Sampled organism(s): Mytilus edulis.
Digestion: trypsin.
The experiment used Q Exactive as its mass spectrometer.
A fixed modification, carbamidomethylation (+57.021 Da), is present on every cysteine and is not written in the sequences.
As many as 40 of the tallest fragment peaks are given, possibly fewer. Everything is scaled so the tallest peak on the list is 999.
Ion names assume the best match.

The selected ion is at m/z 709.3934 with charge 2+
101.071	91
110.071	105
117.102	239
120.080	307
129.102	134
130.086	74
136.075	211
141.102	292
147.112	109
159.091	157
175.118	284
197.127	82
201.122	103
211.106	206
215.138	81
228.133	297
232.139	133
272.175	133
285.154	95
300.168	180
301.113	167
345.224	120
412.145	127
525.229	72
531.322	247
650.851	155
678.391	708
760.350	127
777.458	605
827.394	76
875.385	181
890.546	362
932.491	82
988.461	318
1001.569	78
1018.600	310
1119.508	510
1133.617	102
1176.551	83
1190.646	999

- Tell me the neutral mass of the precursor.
  1416.772 Da, calculated as (m/z − 1.00728) × 2.

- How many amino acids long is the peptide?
  13 amino acid residues.

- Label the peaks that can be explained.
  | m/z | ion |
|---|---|
| 175.118 | y1 +R |
| 232.139 | y2 +G |
| 345.224 | y3 +I |
| 531.322 | y5 +SV |
| 678.391 | y6 +F |
| 777.458 | y7 +V |
| 890.546 | y8 +L |
| 1018.600 | y9 +Q |
| 1133.617 | y10 +D |
| 1190.646 | y11 +G |
| 228.133 | b2 +VQ |
| 285.154 | b3 +G |
| 1001.569 | y9-NH3 |
| 650.851 | y12-H2O²⁺ |
| 211.106 | b2-NH3 |
| 301.113 | QGD internal |
| 101.071 | imm Q |
| 120.080 | imm F |

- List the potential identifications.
  VQGDQLVFSVIGR
Estimated probability: 0.99
Could also be: nothing close

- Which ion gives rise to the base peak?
  The ion y11 gives the peak at m/z 1190.646; it corresponds to the last 11 residues (GDQLVFSVIGR), charge 1+.